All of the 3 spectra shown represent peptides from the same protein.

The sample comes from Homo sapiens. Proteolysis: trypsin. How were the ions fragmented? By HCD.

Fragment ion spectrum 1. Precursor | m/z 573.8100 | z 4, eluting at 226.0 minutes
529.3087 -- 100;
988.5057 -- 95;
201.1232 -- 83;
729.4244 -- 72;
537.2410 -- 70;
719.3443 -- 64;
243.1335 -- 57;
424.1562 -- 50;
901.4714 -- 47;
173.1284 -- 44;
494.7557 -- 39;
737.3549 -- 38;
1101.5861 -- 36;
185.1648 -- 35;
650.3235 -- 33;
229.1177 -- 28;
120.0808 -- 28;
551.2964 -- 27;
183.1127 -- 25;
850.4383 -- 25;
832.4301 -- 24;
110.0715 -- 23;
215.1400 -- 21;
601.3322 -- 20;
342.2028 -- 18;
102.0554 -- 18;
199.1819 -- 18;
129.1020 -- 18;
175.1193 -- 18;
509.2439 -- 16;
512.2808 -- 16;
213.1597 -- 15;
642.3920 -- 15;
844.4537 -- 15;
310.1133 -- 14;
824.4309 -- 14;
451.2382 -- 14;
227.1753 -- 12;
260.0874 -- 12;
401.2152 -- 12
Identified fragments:
y4: 529.3087
y5: 642.3920
y6: 729.4244
y7: 844.4537
y8: 901.4714
y8++: 451.2382
y9: 988.5057
y9++: 494.7557
y10: 1101.5861
y10++: 551.2964
b3: 310.1133
b4: 424.1562
b5: 537.2410
b6: 650.3235
b7: 737.3549
b8: 850.4383
y1-H2O: 129.1020
y4-NH3: 512.2808
b7-H2O: 719.3443
b8-H2O: 832.4301
a5: 509.2439
internal IS-CO: 173.1284
internal IS-H2O: 183.1127
internal VL-CO: 185.1648
internal LI-CO: 199.1819
internal IS: 201.1232
internal VL: 213.1597
internal LE-CO: 215.1400
internal LI: 227.1753
internal EV: 229.1177
internal LE: 243.1335
internal SGD: 260.0874
internal LEV: 342.2028
imm E: 102.0554
imm H: 110.0715
Candidate: DGHNLISLLEVLSGDSLPREK
P(correct): 99%

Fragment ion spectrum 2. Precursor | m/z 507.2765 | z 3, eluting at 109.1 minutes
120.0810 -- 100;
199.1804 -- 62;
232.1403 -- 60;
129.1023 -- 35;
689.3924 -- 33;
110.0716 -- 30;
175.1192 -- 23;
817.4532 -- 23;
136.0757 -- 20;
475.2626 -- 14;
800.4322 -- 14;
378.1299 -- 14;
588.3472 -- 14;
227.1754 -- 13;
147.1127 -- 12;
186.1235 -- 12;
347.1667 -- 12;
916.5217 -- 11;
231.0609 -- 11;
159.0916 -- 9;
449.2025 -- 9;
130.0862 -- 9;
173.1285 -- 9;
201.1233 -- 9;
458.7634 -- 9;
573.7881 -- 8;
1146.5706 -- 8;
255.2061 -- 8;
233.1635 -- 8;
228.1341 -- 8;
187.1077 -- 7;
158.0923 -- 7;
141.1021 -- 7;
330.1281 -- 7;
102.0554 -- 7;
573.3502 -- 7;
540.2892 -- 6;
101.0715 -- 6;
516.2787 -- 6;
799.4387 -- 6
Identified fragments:
y1: 175.1192
y2: 232.1403
y3: 347.1667
y4: 475.2626
y5: 588.3472
y6: 689.3924
y7: 817.4532
y8: 916.5217
y8++: 458.7634
y9++: 516.2787
y10: 1146.5706
y10++: 573.7881
b2: 227.1754
y1-NH3: 158.0923
y7-H2O: 799.4387
y7-NH3: 800.4322
a2: 199.1804
internal VQ: 228.1341
internal N[+0.9840]D: 231.0609
internal N[+0.9840]DV: 330.1281
internal FN[+0.9840]D: 378.1299
imm Q: 101.0715
imm F: 120.0810
Candidate: LLFN[+0.9840]DVQTLKDGR
P(correct): 99%

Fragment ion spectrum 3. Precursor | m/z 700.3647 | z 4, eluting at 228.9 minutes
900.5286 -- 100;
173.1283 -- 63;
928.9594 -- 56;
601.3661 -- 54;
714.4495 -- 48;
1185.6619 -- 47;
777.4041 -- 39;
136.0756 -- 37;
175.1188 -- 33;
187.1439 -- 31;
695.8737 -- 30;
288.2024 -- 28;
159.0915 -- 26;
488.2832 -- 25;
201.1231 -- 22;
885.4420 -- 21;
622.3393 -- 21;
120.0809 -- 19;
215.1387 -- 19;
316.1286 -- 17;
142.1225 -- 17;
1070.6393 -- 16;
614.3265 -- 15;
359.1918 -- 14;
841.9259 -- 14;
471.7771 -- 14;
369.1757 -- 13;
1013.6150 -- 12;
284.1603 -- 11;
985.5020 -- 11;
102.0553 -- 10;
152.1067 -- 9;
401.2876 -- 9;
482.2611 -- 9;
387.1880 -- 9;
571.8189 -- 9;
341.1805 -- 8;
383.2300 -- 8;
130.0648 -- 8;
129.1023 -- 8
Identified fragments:
y1: 175.1188
y2: 288.2024
y3: 401.2876
y7++: 471.7771
y9++: 571.8189
y10++: 622.3393
y11++: 695.8737
y12++: 777.4041
y13++: 841.9259
y14++: 885.4420
y15++: 928.9594
y16++: 985.5020
b2: 201.1231
b3-H2O: 284.1603
b4-H2O: 383.2300
a2: 173.1283
internal WE: 316.1286
imm E: 102.0553
imm F: 120.0809
imm Y: 136.0756
imm W: 159.0915
Candidate: TVTVWELISSEYFTAEQRQELLR
P(correct): 99%

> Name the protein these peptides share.
Plectin (PLEC, Q15149).